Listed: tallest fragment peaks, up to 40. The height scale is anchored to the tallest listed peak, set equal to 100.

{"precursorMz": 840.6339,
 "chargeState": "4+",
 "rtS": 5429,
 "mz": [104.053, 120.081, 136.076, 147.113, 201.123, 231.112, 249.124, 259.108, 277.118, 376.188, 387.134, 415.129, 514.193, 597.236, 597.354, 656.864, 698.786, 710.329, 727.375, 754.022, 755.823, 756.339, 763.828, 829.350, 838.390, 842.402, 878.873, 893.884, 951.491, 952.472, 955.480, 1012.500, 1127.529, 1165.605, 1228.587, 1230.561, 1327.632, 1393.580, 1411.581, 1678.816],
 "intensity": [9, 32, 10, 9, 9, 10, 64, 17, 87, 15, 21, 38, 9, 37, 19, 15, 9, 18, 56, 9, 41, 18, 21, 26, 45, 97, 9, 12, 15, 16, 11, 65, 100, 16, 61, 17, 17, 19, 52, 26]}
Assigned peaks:
1127.529: y9
842.402: y6
277.118: b2
1012.500: y8
249.124: a2
1228.587: y10
727.375: y5
120.081: immonium F
259.108: b2-H2O
1327.632: y11
376.188: b3
893.884: b15 2+
955.480: y7
136.076: immonium Y
104.053: immonium M
201.123: int. VT
Best hit: EFVPC(cam)GQWMHIDATNVM(ox)VTN(deam)GIDFEYLR
Assignment confidence: moderate
Other contenders: EFVPC(cam)GQWM(ox)HIDATNVMVTN(deam)GIDFEYLR [very low]
From protein: Cytosol aminopeptidase (S-Lap1, Q9VSM6) | Position in protein: 499-526 | Taxon: Drosophila melanogaster | Precursor neutral mass: 3358.506 Da

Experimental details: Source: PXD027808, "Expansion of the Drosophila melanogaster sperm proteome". Source organism: Drosophila melanogaster. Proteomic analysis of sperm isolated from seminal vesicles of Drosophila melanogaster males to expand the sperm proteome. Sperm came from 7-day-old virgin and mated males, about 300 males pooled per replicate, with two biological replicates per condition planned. Recorded for this sample: strain: w1118; material: sperm from seminal vesicles; time: 7 days old; medium: cornmeal medium. Digestion was done with trypsin. Run on Q Exactive.